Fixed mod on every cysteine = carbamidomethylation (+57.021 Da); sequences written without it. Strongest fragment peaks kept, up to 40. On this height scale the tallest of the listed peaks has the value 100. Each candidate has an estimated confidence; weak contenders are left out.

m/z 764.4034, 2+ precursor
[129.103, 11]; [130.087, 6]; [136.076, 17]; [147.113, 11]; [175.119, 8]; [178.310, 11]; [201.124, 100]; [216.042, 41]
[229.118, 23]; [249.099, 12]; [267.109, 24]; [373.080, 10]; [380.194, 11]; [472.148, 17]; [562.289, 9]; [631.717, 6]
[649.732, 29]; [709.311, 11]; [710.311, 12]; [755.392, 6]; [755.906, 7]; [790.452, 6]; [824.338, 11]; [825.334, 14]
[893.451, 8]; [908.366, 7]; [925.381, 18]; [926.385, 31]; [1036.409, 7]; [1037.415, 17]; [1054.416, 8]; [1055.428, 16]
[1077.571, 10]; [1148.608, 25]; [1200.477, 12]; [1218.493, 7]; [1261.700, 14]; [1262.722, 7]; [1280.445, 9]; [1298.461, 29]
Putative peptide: EHIAALGRPDFSSK (90%)
PTMs: none
Elemental formula: C67H106N20O21
Calculated monoisotopic mass: 1526.7841 Da
Precursor mass error: +5.3 ppm
Bonds covered: 5 of 13
Precursor neutral mass: 1526.792 Da
Order not fixed by the main ion series: E1-H2, A5-L6, G7-S13
Peak annotations: y1-H2O = 129.103 | y1-NH3 = 130.087 | y1 = 147.113 | b2-H2O = 249.099 | b2 = 267.109 | b3 = 380.194 | precursor-H2O^2 = 755.392 | y8 = 893.451 | y10 = 1077.571 | y11 = 1148.608 | y12 = 1261.700

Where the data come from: The proteins underwent trypsin digestion. Recorded with HCD fragmentation (instrument: Orbitrap Fusion Lumos).